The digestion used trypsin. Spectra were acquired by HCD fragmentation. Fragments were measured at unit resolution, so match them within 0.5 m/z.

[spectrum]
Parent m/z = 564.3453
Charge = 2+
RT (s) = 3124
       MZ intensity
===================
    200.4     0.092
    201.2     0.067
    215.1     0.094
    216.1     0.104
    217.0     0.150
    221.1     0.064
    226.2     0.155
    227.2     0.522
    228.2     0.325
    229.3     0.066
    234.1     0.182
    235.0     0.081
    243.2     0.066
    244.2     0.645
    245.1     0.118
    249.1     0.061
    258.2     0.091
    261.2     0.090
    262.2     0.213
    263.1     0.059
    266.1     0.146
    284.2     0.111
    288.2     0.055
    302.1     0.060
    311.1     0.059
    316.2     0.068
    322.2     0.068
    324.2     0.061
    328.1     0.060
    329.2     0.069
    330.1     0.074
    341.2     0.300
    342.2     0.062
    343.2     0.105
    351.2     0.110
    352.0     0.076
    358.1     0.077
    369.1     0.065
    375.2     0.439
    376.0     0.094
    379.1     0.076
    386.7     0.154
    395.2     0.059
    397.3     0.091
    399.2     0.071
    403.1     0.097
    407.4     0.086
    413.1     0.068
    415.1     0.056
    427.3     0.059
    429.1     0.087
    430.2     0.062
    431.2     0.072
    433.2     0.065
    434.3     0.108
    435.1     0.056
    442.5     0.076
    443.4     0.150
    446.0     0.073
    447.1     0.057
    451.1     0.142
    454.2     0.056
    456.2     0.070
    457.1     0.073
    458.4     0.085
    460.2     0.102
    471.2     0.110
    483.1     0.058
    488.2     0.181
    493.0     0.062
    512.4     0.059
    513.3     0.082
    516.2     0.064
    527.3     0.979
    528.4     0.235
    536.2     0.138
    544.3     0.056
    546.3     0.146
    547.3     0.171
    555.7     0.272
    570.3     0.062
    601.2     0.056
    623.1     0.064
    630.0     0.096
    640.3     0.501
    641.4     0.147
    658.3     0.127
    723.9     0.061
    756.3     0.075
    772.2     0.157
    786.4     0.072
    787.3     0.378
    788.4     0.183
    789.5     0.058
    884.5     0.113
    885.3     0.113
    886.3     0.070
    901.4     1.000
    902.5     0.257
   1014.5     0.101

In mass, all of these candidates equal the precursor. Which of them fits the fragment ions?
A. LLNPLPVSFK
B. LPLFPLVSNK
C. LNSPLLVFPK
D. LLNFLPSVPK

Candidate D: LLNFLPSVPK.

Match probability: 99%
Peaks accounted for: 226.2 [y2-H2O] | 227.2 [b2] | 244.2 [y2] | 324.2 [b3-NH3] | 341.2 [b3] | 343.2 [y3] | 413.1 [y4-NH3] | 430.2 [y4] | 460.2 [a4] | 471.2 [b4-NH3] | 488.2 [b4] | 527.3 [y5] | 528.4 [y5 13C] | 640.3 [y6] | 641.4 [y6 13C] | 787.3 [y7] | 788.4 [y7 13C] | 884.5 [b8] | 901.4 [y8] | 902.5 [y8 13C] | 1014.5 [y9]